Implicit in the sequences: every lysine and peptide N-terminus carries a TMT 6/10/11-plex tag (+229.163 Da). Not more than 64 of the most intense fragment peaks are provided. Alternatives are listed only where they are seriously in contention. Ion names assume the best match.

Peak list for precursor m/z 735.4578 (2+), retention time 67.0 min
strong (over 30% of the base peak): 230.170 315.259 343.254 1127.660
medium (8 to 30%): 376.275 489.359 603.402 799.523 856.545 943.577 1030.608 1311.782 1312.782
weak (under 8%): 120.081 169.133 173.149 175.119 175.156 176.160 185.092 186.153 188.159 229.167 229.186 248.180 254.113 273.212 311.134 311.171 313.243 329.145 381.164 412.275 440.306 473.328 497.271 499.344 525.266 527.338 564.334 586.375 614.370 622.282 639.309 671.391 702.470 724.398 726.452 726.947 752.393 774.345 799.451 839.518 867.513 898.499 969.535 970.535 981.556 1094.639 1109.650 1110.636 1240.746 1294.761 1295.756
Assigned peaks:
- 230.170: whole tag
- 1127.660: y9
- 343.254: b1
- 315.259: a1
- 376.275: y1
- 603.402: y3
- 489.359: y2
- 856.545: y6
- 799.523: y5
- 943.577: y7
- 1030.608: y8
- 564.334: y9 2+
- 981.556: b8
- 671.391: b5
- 1110.636: y9-NH3
- 614.370: b4
- 839.518: y6-NH3
- 527.338: b3
- 586.375: y3-NH3
- 867.513: b7
- 525.266: internal PSSGPV
- 1109.650: y9-H2O
- 1094.639: b9
- 726.947: prec-NH3 2+
- 702.470: y4
- 499.344: a3
- 329.145: internal PSSG
- 726.452: prec-H2O 2+
- 311.171: internal PVN
- 185.092: internal PS
- 440.306: b2
Best candidate: LPSSGPVNLK (very strong)
Modifications: only the fixed ones | Formula: C61[13C]8H118N14[15N]2O18 | Theoretical neutral mass: 1468.9019 Da | Mass error: -0.6 ppm | Cleavages seen: 9 of 9 | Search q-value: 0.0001 | Protein: Protein tolkin (tok, Q9VC47) | Species: Drosophila melanogaster | Order not fixed by the main ion series: none

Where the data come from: Origin (species): Drosophila melanogaster. Digestion enzyme: trypsin. These are HCD spectra acquired on Orbitrap Fusion.